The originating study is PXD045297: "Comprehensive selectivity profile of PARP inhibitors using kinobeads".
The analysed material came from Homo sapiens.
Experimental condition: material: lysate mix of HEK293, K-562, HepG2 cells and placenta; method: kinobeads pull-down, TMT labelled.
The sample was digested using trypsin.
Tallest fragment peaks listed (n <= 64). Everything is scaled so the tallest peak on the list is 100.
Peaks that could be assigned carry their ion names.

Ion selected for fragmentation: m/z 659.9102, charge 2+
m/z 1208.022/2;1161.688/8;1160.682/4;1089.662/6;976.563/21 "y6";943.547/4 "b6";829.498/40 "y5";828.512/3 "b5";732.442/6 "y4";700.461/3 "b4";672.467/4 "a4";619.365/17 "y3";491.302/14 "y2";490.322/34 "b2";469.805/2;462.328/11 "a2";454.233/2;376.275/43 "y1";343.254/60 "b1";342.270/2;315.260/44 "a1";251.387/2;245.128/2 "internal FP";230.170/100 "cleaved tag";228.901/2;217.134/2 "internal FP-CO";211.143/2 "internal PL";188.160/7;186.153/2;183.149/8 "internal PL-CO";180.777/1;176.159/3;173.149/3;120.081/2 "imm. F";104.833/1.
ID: (+229.16)-IFPLQDK(+229.16), 70%; alternatively (+229.16)-IFPIQDK(+229.16), 30%
Mass alone cannot separate the I and L versions.
Neutral mass: 1317.806 Da